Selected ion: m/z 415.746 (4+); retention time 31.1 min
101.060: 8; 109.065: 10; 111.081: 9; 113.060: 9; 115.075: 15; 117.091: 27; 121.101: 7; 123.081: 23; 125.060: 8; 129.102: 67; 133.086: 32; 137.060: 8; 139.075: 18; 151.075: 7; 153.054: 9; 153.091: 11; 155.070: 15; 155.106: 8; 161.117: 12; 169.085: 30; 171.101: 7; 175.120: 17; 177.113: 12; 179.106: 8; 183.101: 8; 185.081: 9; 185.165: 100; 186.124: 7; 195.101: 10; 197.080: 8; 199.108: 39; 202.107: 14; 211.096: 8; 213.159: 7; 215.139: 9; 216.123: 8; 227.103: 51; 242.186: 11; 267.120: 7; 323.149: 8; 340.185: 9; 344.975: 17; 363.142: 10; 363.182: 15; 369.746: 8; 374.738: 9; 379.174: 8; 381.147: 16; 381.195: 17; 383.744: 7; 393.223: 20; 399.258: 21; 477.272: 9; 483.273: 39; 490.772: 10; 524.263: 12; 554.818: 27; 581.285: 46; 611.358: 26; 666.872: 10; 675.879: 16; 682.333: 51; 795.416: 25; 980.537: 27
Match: VIPELKGKLTGMAFR
Est. probability: 99%
PTMs: none | Elemental formula: C76H130N20O19S | Calculated mass: 1658.9542 Da | Intensity explained: 39% | Protein match: Glyceraldehyde-3-phosphate dehydrogenase, testis-specific (GAPDHS, O14556) | Position in protein: 292-306 | Protein's organism: Homo sapiens | Order not shown by the fragments: V1-I2, G7-K8, A13-F14
Annotation: 175.120 = y1, 185.165 = a2, 213.159 = b2, 340.185 = internal IPE, 393.223 = y3, 483.273 = y13³⁺, 490.772 = y9²⁺, 524.263 = y4, 554.818 = y10²⁺, 581.285 = y5, 611.358 = y11²⁺, 666.872 = y12-H2O²⁺, 675.879 = y12²⁺, 682.333 = y6, 795.416 = y7, 980.537 = y9

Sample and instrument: Organism of origin: Homo sapiens. The sample: material: ejaculated spermatozoa. The proteins were cleaved with trypsin. For these spectra the fragmentation method was HCD.